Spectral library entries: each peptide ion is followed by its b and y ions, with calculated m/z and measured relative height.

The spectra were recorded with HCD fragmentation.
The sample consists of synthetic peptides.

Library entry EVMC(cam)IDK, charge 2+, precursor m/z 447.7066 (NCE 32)
147.113 39 y1
229.118 12 b2
262.140 79 y2
333.651 10 y5^2
375.224 34 y3
520.189 10 b4
535.254 100 y4
666.295 79 y5
765.363 8 y6

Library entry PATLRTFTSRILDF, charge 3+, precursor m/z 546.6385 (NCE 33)
166.086 7 y1
169.097 10 b2
281.113 4 y2
320.692 1 b6^2
566.317 2 b10^2
622.859 1 b11^2
628.343 2 y10^2
679.401 5 b12^2
684.885 7 y11^2
735.409 69 y12^2
736.915 10 b13^2
750.414 3 y6
770.928 100 y13^2
851.462 3 y7
1099.578 1 y9

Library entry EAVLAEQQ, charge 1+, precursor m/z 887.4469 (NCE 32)
147.076 48 y1
201.087 78 b2
275.135 37 y2
300.155 100 b3
413.239 26 b4
475.215 14 y4
484.277 23 b5
613.319 19 b6

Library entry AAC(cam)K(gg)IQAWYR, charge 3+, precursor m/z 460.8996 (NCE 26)
143.081 21 b2
175.119 11 y1
262.634 3 y3^2
273.129 9 b4^2
298.153 3 y4^2
303.112 11 b3
329.671 6 b5^2
338.182 32 y2
362.182 3 y5^2
393.700 4 b6^2
524.262 50 y3
539.793 10 y7^2
545.250 16 b4
595.299 100 y4
619.809 31 y8^2
655.327 7 y9^2
658.334 14 b5
723.357 62 y5
786.393 4 b6
836.441 19 y6
857.430 3 b7

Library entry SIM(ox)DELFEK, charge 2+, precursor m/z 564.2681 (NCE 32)
147.113 21 y1
201.123 38 b2
276.155 17 y2
348.159 6 b3
423.224 32 y3
463.186 2 b4
464.210 13 y7^2
520.752 7 y8^2
536.308 19 y4
592.228 2 b5
665.350 21 y5
705.312 1 b6
780.377 44 y6
927.413 100 y7

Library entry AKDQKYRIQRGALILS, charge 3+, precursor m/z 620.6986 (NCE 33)
106.050 22 y1
200.139 14 b2
219.134 23 y2
315.166 7 b3
445.746 1 b7^2
563.856 2 y10^2
571.320 2 b5
644.368 3 b10^2
645.388 9 y11^2
672.878 2 b11^2
708.397 12 b12^2
709.436 9 y12^2
764.939 87 b13^2
773.465 28 y13^2
821.481 100 b14^2
830.978 87 y14^2
878.023 17 b15^2
895.026 3 y15^2

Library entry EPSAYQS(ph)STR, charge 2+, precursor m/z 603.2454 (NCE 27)
175.119 9 y1
227.103 5 b2
276.167 28 y2
314.135 3 b3
329.631 3 y5^2
385.172 4 b4
411.163 26 y6^2
446.682 4 y7^2
490.198 9 y8^2
538.724 17 y9^2
548.235 6 b5
658.256 46 y5
676.294 2 b6
821.319 100 y6
892.356 19 y7
979.388 31 y8

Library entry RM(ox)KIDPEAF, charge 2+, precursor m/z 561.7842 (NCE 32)
166.086 78 y1
237.123 37 y2
304.144 3 b2
330.679 17 b5^2
379.205 12 b6^2
432.239 4 b3
443.726 78 b7^2
463.219 39 y4
479.245 82 b8^2
545.323 15 b4
660.350 100 b5
757.403 3 b6
886.445 18 b7
957.482 10 b8

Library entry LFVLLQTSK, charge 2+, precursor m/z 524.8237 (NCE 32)
147.113 5 y1
234.145 4 y2
261.160 81 b2
335.193 19 y3
360.228 19 b3
394.747 1 y7^2
463.251 16 y4
473.312 3 b4
576.335 44 y5
689.419 65 y6
788.488 100 y7
935.556 20 y8

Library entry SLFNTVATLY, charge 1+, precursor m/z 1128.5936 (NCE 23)
462.235 8 b4
467.250 5 y4
563.282 27 b5
566.318 10 y5
662.351 73 b6
667.366 8 y6
733.388 58 b7
834.436 75 b8
928.477 10 y8
947.520 100 b9